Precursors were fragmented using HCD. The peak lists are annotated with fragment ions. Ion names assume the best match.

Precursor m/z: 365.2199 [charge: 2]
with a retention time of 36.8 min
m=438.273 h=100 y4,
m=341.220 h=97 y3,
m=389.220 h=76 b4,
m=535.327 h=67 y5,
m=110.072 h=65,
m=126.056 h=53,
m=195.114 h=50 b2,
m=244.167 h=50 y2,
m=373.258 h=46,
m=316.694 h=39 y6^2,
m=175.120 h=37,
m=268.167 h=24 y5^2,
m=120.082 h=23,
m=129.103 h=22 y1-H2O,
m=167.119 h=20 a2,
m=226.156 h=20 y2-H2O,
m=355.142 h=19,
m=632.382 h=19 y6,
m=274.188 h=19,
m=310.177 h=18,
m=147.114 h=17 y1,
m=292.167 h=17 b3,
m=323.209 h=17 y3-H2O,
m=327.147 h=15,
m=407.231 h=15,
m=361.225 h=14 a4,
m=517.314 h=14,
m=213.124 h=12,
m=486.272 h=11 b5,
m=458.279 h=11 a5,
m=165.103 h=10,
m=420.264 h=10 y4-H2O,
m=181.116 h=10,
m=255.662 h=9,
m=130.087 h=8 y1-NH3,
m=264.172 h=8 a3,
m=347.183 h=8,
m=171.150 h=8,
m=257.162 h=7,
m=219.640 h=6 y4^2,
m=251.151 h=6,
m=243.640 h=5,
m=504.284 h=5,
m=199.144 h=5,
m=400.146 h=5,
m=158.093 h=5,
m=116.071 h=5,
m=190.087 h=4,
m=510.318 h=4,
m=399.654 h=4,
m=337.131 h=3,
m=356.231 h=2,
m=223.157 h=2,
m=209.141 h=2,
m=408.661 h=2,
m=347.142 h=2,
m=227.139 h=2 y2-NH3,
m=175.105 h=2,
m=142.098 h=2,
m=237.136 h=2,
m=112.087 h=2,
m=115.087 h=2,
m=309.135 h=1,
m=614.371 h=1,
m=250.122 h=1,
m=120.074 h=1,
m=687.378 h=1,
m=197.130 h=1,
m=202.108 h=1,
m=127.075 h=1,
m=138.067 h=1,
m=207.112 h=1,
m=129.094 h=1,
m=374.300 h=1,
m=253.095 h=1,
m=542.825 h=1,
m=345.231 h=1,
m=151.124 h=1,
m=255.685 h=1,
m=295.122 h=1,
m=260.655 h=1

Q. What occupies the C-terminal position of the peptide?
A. Lysine (K).

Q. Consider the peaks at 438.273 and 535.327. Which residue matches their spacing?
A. The separation is 97.054, consistent with proline (P) at residue mass 97.053.

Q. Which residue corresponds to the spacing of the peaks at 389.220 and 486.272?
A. A residue mass of 97.053, that of proline (P), matches the observed gap of 97.052.

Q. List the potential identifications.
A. PPPPPPK 99%

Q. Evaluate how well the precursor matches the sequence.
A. Calculation gives m/z 365.2183, hence an error of +4.3 ppm.

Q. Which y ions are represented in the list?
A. y1, y2, y3, y4, y5 and y6.

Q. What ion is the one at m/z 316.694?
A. The peak at m/z 316.694 comes from y6^2, that is, the last 6 residues (PPPPPK), charge 2+.

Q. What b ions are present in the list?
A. b2, b3, b4 and b5.